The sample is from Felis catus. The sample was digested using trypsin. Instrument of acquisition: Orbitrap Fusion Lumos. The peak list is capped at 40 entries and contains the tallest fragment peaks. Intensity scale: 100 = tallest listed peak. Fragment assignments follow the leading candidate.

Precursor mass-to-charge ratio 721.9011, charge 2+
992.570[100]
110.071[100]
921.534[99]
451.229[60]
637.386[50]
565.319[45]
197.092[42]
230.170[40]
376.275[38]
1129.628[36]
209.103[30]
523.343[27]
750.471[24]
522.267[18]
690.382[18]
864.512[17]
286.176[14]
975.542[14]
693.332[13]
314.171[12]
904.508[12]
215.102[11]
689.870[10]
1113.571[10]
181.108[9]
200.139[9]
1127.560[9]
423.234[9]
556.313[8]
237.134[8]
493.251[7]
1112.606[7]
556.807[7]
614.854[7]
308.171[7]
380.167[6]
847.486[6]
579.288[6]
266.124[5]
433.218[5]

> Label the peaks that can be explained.
* 376.28 = y1 +K(tmt)
* 523.34 = y2 +F
* 637.39 = y3 +N
* 750.47 = y4 +I
* 864.51 = y5 +N
* 921.53 = y6 +G
* 992.57 = y7 +A
* 1129.63 = y8 +H
* 565.32 = y8(2+)
* 614.85 = y9(2+) +V
* 215.10 = b2 +(ac)-TA
* 314.17 = b3 +V
* 451.23 = b4 +H
* 522.27 = b5 +A
* 579.29 = b6 +G
* 693.33 = b7 +N
* 847.49 = y5-17
* 904.51 = y6-17
* 975.54 = y7-17
* 1112.61 = y8-17
* 556.81 = y8-17(2+)
* 197.09 = b2-18
* 433.22 = b4-18
* 286.18 = a3
* 423.23 = a4
* 181.11 = int. HA-28
* 209.10 = int. HA
* 237.13 = int. VH
* 266.12 = int. HAG
* 308.17 = int. AVH
* 380.17 = int. HAGN
* 110.07 = Imm-H
* 230.17 = cleaved tag

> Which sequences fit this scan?
(ac)-TAVHAGNINFK(tmt) - 99%